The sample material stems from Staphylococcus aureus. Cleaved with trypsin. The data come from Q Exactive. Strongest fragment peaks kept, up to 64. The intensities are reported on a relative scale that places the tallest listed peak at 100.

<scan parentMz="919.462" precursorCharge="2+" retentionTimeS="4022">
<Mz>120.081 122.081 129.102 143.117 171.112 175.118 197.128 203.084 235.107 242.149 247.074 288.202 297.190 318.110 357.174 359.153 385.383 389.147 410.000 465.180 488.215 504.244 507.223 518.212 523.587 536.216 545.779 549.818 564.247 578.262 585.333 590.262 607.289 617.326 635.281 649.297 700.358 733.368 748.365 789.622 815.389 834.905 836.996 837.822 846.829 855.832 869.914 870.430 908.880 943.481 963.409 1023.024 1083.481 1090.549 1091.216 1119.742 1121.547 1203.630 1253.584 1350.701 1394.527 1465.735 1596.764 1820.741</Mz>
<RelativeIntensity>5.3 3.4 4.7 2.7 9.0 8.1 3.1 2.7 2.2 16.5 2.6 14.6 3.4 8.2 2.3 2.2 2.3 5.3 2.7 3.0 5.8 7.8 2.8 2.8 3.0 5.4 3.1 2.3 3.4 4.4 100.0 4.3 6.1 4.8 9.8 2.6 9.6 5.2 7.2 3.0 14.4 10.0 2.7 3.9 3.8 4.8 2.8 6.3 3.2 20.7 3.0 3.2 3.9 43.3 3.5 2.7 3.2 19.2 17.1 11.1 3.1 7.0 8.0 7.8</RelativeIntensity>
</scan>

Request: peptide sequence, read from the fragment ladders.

The precursor ion at m/z 919.462 carries charge 2+, so its neutral mass is 1836.909 Da.

y series, reading in from the C-terminus, initial value water plus a proton (19.018):
y1 175.118: +156.100 = R
y2 288.202: +113.084 = L/I
y? 585.333: +297.131 = a gap (residues unknown)
y? 700.358: +115.025 = D
y? 815.389: +115.031 = D
y? 943.481: +128.092 = K
y? 1090.549: +147.068 = F
y? 1203.630: +113.081 = L/I
y? 1350.701: +147.071 = F
y? 1465.735: +115.034 = D
y? 1596.764: +131.029 = M
Final y -> MH+: 241.15 = possibly L/I + Q (order not shown)

The b series is read from the N-terminus and starts from a proton (1.007):
b2 171.112: +170.105 = possibly A + V, or G + L/I (order not shown)
b3 242.149: +71.037 = A
b5 488.215: +246.066 = possibly D + M (order not shown)
b6 635.281: +147.066 = F
b7 748.365: +113.084 = L/I
b? 1253.584: +505.219 = a gap (residues unknown)

Result: [170.105 Da]AMDFLFKDD[297.131 Da]LR, incomplete where a mass is shown. L stands for leucine or isoleucine, which have the same mass.

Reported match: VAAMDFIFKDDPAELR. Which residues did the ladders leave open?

170.105 Da is VA, whose residues add up to 170.106.
297.131 Da is PAE, whose residues add up to 297.132.
The peptide's calculated mass is 1836.908 Da.

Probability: 99%
Labelled peaks: 120.081 immonium F; 143.117 a2; 171.112 b2; 175.118 y1; 203.084 internal-AM; 242.149 b3; 247.074 internal-MD; 288.202 y2; 318.110 internal-AMD; 359.153 internal-KDD; 389.147 internal-AAMD; 465.180 internal-AMDF; 488.215 b5; 507.223 internal-MDFI; 545.779 y9 2+; 585.333 y5; 607.289 a6; 635.281 b6; 700.358 y6; 733.368 y12 2+; 748.365 b7; 815.389 y7; 943.481 y8; 1090.549 y9; 1203.630 y10; 1253.584 b11; 1350.701 y11; 1465.735 y12; 1596.764 y13